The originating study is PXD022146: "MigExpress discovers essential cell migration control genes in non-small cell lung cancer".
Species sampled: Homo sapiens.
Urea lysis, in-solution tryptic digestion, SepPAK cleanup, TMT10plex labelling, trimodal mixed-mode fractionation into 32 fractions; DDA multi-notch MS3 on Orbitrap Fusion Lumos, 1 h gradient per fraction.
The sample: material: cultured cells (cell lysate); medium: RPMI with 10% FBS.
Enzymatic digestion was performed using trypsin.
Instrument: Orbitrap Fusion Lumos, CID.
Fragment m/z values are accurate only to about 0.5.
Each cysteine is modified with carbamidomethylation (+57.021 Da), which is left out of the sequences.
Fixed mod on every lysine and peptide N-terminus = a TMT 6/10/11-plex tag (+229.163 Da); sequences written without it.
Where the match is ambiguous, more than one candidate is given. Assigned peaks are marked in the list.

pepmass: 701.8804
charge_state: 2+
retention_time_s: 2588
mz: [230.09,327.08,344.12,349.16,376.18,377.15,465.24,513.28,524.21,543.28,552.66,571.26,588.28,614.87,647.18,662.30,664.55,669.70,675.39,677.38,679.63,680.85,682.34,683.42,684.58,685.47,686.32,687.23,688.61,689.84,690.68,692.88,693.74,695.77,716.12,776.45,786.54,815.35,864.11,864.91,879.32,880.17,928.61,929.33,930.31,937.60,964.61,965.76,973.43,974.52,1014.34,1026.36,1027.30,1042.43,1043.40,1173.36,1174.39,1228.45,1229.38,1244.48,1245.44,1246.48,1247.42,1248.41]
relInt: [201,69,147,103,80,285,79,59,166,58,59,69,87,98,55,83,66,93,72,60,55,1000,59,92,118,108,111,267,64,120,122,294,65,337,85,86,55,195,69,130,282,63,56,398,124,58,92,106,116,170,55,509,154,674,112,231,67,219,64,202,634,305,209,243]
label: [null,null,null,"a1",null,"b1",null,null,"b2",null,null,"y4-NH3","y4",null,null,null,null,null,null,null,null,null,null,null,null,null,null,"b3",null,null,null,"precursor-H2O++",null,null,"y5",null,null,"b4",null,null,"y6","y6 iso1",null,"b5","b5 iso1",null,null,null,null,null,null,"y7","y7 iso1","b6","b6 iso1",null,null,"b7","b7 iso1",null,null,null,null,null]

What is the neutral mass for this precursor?
1401.746 Da, found by subtracting 1.00728 from the m/z and multiplying the difference by 2.

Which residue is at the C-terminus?
R, that is, arginine.

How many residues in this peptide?
A total of 8 residues.

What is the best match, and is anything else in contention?
FFYQNIWR - high